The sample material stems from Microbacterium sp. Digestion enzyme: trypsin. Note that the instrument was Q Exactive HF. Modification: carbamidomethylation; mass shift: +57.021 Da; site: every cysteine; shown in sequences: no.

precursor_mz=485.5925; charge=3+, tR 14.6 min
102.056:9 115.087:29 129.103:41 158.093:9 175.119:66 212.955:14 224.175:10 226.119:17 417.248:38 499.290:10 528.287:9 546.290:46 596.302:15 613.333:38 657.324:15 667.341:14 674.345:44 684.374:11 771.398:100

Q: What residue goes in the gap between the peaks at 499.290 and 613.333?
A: The gap comes to 114.043. The residue that fits is asparagine (N), residue mass 114.043.

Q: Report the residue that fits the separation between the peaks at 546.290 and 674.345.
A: Peak-to-peak difference 128.055; matches glutamine (Q), residue mass 128.059.

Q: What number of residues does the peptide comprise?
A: Length: 12 residues.

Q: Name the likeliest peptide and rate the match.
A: KLEQNAPQELER
Posterior probability: 99%

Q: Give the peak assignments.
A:
m/z 102.056: immonium E
m/z 158.093: y1-17
m/z 175.119: y1
m/z 224.175: b2-18
m/z 226.119: internal PQ
m/z 417.248: y3
m/z 499.290: b4
m/z 528.287: y4-18
m/z 546.290: y4
m/z 596.302: b5-17
m/z 613.333: b5
m/z 657.324: y5-17
m/z 667.341: b6-17
m/z 674.345: y5
m/z 684.374: b6
m/z 771.398: y6